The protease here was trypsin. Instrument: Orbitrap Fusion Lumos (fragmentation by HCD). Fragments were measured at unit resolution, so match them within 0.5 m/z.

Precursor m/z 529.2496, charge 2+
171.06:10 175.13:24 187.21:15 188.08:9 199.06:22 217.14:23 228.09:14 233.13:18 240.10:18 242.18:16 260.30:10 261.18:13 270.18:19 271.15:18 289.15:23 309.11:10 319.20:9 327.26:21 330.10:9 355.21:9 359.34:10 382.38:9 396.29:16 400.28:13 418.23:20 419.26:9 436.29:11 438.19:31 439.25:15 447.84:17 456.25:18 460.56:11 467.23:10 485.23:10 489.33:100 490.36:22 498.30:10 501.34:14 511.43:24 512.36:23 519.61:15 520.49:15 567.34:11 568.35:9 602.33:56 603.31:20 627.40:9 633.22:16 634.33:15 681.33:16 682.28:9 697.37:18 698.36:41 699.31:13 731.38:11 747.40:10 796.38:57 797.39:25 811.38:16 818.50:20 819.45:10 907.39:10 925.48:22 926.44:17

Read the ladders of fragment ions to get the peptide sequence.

The precursor at m/z 529.2496, charge 2+, has a neutral mass of 1056.485 Da.

The y-ion series, read from the C-terminus, with a start of 19.018 (water plus a proton):
y1 175.13: +156.11 = R
y2 289.15: +114.02 = N
y3 418.23: +129.08 = E
y4 489.33: +71.10 = A
y5 602.33: +113.00 = L/I
y6 731.38: +129.05 = E
y7 818.50: +87.12 = S
Delta (MH+ - last y): 238.99 = a gap, left open

b-ion ladder, read starting at the N-terminus, from a single proton (1.007):
b ion 240.10: +239.09 = a gap, left open
b ion 327.26: +87.16 = S
b ion 456.25: +128.99 = E

From these steps alone: [239.09 Da]SELAENR. Mass does not tell L from I, so L stands for either.

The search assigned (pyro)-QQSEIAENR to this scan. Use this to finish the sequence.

Gap 239.09 -> (pyro)-QQ (239.091)
Peptide mass: 1056.484 Da (calculated).

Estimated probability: 99%
Peak annotations: y1 +R 175.13, y2 +N 289.15, y3 +E 418.23, y4 +A 489.33, y5 +I 602.33, y6 +E 731.38, y7 +S 818.50, b2 +(pyro)-QQ 240.10, b3 +S 327.26, b4 +E 456.25, b3-H2O 309.11, b4-H2O 438.19, p-H2O^2+ 520.49, y4 isotope 490.36, y5 isotope 603.31, y7 isotope 819.45